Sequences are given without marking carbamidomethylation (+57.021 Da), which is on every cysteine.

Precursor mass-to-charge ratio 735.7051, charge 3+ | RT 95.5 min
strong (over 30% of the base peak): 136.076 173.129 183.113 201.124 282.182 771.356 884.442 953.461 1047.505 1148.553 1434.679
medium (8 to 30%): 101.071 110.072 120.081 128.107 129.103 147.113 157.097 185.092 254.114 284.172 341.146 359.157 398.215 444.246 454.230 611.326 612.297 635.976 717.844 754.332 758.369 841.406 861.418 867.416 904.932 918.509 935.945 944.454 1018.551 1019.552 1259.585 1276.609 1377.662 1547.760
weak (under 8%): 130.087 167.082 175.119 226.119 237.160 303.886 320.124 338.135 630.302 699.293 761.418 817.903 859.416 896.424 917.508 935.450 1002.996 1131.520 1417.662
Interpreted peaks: 183.11 = b2-H2O, 953.46 = y17²⁺, 771.36 = y6, 282.18 = b3-H2O, 136.08 = Imm-Y, 884.44 = y7, 201.12 = b2, 1434.68 = y12, 1047.51 = y8, 1148.55 = y9, 173.13 = a2, 398.22 = y3, 944.45 = y17-H2O²⁺, 904.93 = y16²⁺, 635.98 = y17³⁺, 284.17 = y2, 129.10 = y1-H2O, 717.84 = y12²⁺, 359.16 = internal-PSSS, 861.42 = y15²⁺, 1276.61 = y10, 147.11 = y1, 611.33 = y5, 185.09 = internal-PS, 110.07 = Imm-H, 157.10 = internal-PS-CO, 1259.59 = y10-NH3, 754.33 = y6-NH3, 867.42 = y7-NH3, 101.07 = Imm-Q, 1377.66 = y11, 1547.76 = y13, 130.09 = y1-NH3, 1003.00 = y18²⁺, 1417.66 = y12-NH3, 896.42 = y16-NH3²⁺, 630.30 = y10-NH3²⁺, 817.90 = y14²⁺, 167.08 = internal-PS-H2O, 1131.52 = y9-NH3
Possible sequences: {"VTVPSSSLGTQTYICNVNHK": 0.99}
PTMs: only the fixed ones
Chemical formula: C94H153N27O32S
Mass error: +1.8 ppm
Matched intensity: 80%
Backbone bonds with an ion: 17 of 19
Measured neutral mass: 2204.093 Da
Order taken from the database: V1-T2, N16-V17

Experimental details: This sample is of Homo sapiens origin. Sample conditions: material: stimulated saliva; extract: LysC and trypsin digest; method: nano-LC C18 reversed phase, Q Exactive HF, top12 DDA HCD. Precursors were fragmented using HCD.